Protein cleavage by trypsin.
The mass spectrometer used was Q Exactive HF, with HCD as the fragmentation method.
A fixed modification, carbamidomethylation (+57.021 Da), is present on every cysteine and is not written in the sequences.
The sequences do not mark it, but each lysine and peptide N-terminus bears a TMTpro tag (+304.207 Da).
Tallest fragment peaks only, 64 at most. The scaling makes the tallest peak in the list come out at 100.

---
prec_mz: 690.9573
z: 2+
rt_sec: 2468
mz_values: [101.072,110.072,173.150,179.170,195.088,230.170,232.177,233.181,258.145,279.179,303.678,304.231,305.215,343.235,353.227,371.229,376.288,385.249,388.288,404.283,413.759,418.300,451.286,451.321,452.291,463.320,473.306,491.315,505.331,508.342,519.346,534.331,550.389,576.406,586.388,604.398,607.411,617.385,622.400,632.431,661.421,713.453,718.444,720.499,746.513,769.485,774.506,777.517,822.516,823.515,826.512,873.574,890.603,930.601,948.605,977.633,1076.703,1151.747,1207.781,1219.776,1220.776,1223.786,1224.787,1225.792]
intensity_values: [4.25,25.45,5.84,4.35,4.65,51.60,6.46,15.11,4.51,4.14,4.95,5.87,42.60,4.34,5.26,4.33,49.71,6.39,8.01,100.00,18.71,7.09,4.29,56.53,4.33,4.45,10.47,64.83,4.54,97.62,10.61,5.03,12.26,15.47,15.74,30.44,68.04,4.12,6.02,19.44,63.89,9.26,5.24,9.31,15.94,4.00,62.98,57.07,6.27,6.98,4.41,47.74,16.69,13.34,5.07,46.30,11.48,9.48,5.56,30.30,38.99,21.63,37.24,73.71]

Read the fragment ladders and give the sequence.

Neutral mass 1379.900 Da (precursor m/z 690.9573, 2+).

y series (read from the C-terminus; start 19.018, water plus a proton):
y1 451.321: +432.303 = K(+304.21)
y2 508.342: +57.021 = G
y3 607.411: +99.069 = V
y4 720.499: +113.088 = L/I
y5 777.517: +57.018 = G
y6 890.603: +113.086 = L/I
y7 977.633: +87.030 = S
MH+ - last y ion: 403.27 = V with the terminal +304.21

b series, read from the N-terminus, starting from a proton (1.007):
b1 404.283: +403.276 = V with the terminal +304.21
b2 491.315: +87.032 = S
b3 604.398: +113.083 = L/I
b4 661.421: +57.023 = G
b5 774.506: +113.085 = L/I
b6 873.574: +99.068 = V
b7 930.601: +57.027 = G
From the final b ion to the full peptide (MH+, water subtracted): 432.30 = K(+304.21)

Match: VSIGIVGK, calculated mass 1379.900 Da. The ladders do not distinguish L from I.

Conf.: 99%
Fragment assignments: y1 (451.321); y2 (508.342); y3 (607.411); y4 (720.499); y5 (777.517); y6 (890.603); y7 (977.633); b1 (404.283); b2 (491.315); b3 (604.398); b4 (661.421); b5 (774.506); b6 (873.574); b7 (930.601); b2-18 (473.306); b3-18 (586.388); a1 (376.288); a2 (463.320); a3 (576.406); a5 (746.513); int(SIG) (258.145); int(SIGI) (371.229); whole tag (305.215)